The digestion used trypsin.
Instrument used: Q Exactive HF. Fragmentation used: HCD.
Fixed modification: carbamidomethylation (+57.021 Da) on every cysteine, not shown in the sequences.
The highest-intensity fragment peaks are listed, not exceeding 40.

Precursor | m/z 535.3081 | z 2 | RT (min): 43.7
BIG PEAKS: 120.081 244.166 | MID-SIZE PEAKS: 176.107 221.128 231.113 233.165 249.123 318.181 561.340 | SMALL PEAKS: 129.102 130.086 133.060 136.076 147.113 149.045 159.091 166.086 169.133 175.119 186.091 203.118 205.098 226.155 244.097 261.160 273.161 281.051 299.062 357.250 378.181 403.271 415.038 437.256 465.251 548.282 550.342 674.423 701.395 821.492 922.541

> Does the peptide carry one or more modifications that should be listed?
The answer is no.

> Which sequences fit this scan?
FTFIGFLPK
Certainty: 0.99
Other candidates: -

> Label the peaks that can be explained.
120.081 → immonium F
129.102 → y(1)-H2O
130.086 → y(1)-NH3
147.113 → y(1)
205.098 → internal GF
221.128 → a(2)
226.155 → y(2)-H2O
231.113 → b(2)-H2O
233.165 → internal FI-CO
244.166 → y(2)
249.123 → b(2)
261.160 → internal FI
318.181 → internal FIG
357.250 → y(3)
378.181 → b(3)-H2O
465.251 → internal FIGF
548.282 → b(5)-H2O
561.340 → y(5)
674.423 → y(6)
821.492 → y(7)
922.541 → y(8)

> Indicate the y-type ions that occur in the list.
y1, y2, y3, y5, y6, y7 and y8.